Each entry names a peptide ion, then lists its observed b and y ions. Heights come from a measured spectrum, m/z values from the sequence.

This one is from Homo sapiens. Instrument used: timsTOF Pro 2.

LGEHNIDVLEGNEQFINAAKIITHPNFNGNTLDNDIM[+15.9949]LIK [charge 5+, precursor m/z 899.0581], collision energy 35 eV
373.281	31	y3
437.214	8	b4
545.794	54	y9(2+)
560.785	71	b10(2+)
589.296	44	b11(2+)
633.400	58	y5
646.318	46	b12(2+)
710.839	20	b13(2+)
748.427	39	y6
774.868	20	b14(2+)
779.368	14	b7
862.470	39	y7
878.437	16	b8
961.966	62	b17(2+)
977.497	100	y8
991.521	7	b9
1090.581	25	y9
1097.050	44	b20(2+)
1214.139	43	y21(2+)

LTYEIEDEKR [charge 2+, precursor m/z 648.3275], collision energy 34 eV
215.139	40	b2
303.214	22	y2
378.202	29	b3
432.257	59	y3
507.245	42	b4
547.283	92	y4
620.329	15	b5
676.326	81	y5
749.372	25	b6
789.410	100	y6
864.399	36	b7
918.453	46	y7
993.441	6	b8
1081.516	62	y8
1182.564	32	y9

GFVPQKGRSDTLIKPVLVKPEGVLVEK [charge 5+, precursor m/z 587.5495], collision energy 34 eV
276.155	73	y2
435.750	100	y8(2+)
435.751	49	b8(2+)
488.308	57	y4
499.798	65	y9(2+)
587.304	79	b11(2+)
605.874	60	y11(2+)
644.398	74	y6
655.408	90	y12(2+)
703.935	63	y13(2+)
773.440	65	y7
870.493	93	y8
870.494	85	b8
998.588	53	y9
1097.656	60	y10
1210.741	62	y11